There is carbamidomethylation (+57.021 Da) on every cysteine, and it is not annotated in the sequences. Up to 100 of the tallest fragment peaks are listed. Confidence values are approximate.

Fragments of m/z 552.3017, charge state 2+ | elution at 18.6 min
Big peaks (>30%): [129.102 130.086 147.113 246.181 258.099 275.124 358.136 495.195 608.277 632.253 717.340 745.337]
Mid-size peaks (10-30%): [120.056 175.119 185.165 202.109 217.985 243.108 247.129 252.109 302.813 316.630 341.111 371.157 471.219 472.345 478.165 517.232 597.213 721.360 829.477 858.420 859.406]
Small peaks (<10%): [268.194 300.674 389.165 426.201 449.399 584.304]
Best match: HHNQDIIVK
ID confidence: secure, 99%
Alternative assignments: none
Chemical formula: C48H78N16O14
Monoisotopic mass: 1102.5883 Da
Error: +0.5 ppm
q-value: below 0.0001
Taxon: Proteus mirabilis
Fragment ions: 147.113 [y1 +K] | 246.181 [y2 +V] | 472.345 [y4 +II] | 829.477 [y7 +NQD] | 275.124 [b2 +HH] | 389.165 [b3 +N] | 632.253 [b5 +QD] | 316.630 [b5(2+)] | 745.337 [b6 +I] | 858.420 [b7 +I] | 129.102 [y1-H2O] | 130.086 [y1-NH3] | 371.157 [b3-H2O] | 247.129 [a2] | 717.340 [a6] | 243.108 [internal NQ] | 252.109 [internal HN] | 358.136 [internal NQD] | 471.219 [internal NQDI] | 495.195 [internal HNQD]

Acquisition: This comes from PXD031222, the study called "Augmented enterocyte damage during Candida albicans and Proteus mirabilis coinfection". The study's record names Candida albicans and Proteus mirabilis HI4320. Pellets were bead-beaten in SDS lysis buffer; supernatants were concentrated on C4 SPE. Proteins were reduced, alkylated, acetone-precipitated and digested with trypsin/LysC. Nano-LC on a 50 cm C18 column, positive ESI, Q Exactive HF data-dependent Top15 HCD, label-free. Conditions of this sample: strain: HI4320; medium: KBM cell culture medium; treatment: none (unconditioned medium); time: 5 h. Enzyme used for proteolysis: trypsin. The instrument in this experiment was Q Exactive HF.